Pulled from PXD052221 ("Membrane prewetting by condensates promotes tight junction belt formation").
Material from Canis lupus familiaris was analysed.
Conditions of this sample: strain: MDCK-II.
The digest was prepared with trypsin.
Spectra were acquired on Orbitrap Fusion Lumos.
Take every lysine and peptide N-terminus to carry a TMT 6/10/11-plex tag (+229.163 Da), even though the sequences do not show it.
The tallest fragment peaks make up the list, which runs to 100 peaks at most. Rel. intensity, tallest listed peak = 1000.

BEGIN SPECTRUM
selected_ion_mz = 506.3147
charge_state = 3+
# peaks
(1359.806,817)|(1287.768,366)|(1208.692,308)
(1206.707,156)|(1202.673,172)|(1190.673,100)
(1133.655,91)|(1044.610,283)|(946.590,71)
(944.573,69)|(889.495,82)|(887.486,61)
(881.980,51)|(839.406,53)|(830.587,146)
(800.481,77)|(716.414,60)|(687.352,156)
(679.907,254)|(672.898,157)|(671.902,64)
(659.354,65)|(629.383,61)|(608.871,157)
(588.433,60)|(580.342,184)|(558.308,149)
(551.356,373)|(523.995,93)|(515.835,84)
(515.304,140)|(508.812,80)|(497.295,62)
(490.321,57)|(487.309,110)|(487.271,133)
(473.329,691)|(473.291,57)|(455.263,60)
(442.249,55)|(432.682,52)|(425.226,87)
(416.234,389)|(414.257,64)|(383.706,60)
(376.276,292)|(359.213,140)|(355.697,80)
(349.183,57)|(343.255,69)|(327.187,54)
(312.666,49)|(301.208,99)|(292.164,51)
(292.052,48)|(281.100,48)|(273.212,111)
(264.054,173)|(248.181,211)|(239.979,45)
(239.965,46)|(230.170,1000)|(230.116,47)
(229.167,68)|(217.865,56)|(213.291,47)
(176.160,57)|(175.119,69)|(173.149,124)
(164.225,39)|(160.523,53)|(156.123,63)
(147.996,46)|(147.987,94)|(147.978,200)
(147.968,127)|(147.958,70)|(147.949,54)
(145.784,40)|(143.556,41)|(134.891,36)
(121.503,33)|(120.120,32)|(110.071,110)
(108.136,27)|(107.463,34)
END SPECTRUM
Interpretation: ADAAEKPK (confident)
PTMs: only the fixed ones
Calculated mass: 1515.9229 Da
Precursor error: -0.4 ppm
From protein: Glutamine--tRNA ligase (QARS1, A0A8C0TDF6)
Residues: 668-675
Observed mass: 1515.922 Da
Fragment ions: cleaved tag = 230.170; a1+ = 273.212; b1+ = 301.208; y1+ = 376.276; b2+ = 416.234; y2+ = 473.329; b3+ = 487.271; y5++ = 515.835; y6++ = 551.356; b4+ = 558.308; y7++ = 608.871; int(AAEK) = 629.383; a5+ = 659.354; b5+ = 687.352; y3+ = 830.587; b6+ = 1044.610